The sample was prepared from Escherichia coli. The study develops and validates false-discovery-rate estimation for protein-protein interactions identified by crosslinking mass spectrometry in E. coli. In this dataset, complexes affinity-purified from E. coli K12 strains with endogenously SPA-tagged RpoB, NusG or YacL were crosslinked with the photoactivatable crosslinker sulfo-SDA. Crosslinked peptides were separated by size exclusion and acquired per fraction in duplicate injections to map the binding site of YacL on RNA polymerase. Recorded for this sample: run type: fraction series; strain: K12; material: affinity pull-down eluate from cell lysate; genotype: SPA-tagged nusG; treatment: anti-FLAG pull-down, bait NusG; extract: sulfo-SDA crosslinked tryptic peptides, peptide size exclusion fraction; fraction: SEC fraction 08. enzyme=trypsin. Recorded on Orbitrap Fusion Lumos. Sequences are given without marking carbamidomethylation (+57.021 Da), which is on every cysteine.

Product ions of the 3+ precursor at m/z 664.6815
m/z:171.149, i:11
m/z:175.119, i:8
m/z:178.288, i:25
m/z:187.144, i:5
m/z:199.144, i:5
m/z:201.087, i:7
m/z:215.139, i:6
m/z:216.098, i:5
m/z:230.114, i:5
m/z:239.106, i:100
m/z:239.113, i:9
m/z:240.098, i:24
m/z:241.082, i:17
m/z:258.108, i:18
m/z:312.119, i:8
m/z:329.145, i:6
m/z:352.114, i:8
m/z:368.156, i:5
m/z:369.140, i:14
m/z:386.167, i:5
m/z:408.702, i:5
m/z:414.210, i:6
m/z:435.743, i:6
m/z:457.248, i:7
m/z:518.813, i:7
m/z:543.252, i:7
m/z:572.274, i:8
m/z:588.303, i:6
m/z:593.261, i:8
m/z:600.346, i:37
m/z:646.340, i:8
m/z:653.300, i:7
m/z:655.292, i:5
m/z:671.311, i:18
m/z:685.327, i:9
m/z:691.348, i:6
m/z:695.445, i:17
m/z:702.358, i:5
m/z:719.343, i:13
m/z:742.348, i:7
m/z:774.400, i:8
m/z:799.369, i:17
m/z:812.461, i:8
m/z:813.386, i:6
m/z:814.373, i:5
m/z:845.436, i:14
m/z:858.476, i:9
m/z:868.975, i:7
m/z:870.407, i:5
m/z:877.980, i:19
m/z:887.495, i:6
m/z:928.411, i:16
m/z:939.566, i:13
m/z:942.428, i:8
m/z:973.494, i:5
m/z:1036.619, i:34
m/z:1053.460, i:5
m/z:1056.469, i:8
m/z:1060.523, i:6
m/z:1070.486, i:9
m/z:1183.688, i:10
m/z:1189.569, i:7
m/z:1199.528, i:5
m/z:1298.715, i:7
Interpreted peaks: [(646.340, "y6"), (774.400, "y7 +Q"), (845.436, "y8 +A"), (973.494, "y9 +Q"), (1060.523, "y10 +S"), (1189.569, "y11 +E"), (199.144, "b2 +VV"), (171.149, "a2")]
Sequence: VVTLSGFVESQAQAEEAVK, strong
Modifications: none; Formula: C87H142N22O31; Matched intensity: 9%; Bonds covered: 7 of 18; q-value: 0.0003; Precursor neutral mass: 1991.023 Da